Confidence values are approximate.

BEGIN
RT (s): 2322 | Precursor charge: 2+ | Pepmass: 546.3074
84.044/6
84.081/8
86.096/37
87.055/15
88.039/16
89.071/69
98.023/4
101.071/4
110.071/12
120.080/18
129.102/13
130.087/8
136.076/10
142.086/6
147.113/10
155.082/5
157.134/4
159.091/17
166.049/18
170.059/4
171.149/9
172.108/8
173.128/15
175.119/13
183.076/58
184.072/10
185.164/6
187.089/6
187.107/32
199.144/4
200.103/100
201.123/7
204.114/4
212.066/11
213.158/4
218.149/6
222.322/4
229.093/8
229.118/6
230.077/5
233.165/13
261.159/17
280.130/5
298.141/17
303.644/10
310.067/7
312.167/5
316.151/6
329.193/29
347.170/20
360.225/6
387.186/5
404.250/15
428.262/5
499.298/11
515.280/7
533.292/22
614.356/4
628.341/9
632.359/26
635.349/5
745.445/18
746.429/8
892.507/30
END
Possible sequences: {"AQFLVEK[Carboxymethyl]AK": 0.75}
Neutral mass: 1090.600 Da
Peak labels: 200.103: b2 | 183.076: b2-NH3 | 86.096: L/I immonium | 892.507: y7 | 632.359: y5 | 533.292: y4 | 347.170: b3 | 745.445: y6 | 120.080: F immonium | 261.159: internal FL | 298.141: internal EK[Carboxymethyl]-H2O | 404.250: y3 | 129.102: y1-H2O | 233.165: internal FL-CO | 147.113: y1 | 84.081: K-NH3 immonium | 130.087: y1-NH3 | 172.108: a2 | 201.123: y2-NH3 | 515.280: y4-H2O | 185.164: internal LV-CO | 316.151: internal EK[Carboxymethyl] | 84.044: E-H2O immonium | 218.149: y2 | 229.118: internal VE | 360.225: internal FLV | 387.186: internal EK[Carboxymethyl]A | 614.356: y5-H2O | 101.071: Q immonium | 213.158: internal LV

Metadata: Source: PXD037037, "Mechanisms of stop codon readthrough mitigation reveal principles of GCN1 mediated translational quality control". Species listed for the study: Caenorhabditis elegans and Homo sapiens. Enzyme: trypsin. Acquisition details: instrument Q Exactive HF, fragmentation HCD.